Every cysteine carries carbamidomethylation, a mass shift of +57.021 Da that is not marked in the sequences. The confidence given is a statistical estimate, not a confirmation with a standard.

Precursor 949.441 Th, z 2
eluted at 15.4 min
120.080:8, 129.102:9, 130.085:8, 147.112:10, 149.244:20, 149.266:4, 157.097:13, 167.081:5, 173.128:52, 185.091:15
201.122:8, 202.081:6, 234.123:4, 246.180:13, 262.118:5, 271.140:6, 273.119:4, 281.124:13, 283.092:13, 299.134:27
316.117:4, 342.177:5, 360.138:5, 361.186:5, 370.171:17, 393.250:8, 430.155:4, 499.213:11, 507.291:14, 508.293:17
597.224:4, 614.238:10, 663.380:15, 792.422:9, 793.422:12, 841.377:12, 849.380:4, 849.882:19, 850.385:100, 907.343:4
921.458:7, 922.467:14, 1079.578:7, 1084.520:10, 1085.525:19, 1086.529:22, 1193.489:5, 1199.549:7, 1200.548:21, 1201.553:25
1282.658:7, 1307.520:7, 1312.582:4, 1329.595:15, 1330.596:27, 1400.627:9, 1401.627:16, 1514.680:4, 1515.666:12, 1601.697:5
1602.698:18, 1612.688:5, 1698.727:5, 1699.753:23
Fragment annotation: [(147.112, "y1"), (246.180, "y2"), (393.250, "y3"), (507.291, "y4"), (663.380, "y6"), (792.422, "y7"), (921.458, "y8"), (1084.520, "y9"), (1199.549, "y10"), (849.380, "y15 2+"), (201.122, "b2"), (129.102, "y1-H2O"), (130.085, "y1-NH3"), (173.128, "a2"), (271.140, "internal GVN"), (273.119, "internal SNA"), (281.124, "internal PSN-H2O"), (299.134, "internal PSN"), (361.186, "internal VNF"), (370.171, "internal PSNA"), (430.155, "internal NAED"), (499.213, "internal PSNAE"), (614.238, "internal PSNAED"), (120.080, "F immonium")]
Suggested sequence: TVPSNAEDYEEGVNFVK
Assignment confidence: 99%
Mods: none
Molecular formula: C83H124N20O31
Intensity explained: 34%
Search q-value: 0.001
Taxon: Methanococcus maripaludis
Observed mass: 1896.867 Da
Stretches of unproven order: T1-V2, P3-E7, G12-V13

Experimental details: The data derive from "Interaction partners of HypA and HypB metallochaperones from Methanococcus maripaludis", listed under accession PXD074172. Sample origin: Methanococcus maripaludis. Digestion protease: trypsin. Spectra from Orbitrap Fusion Lumos.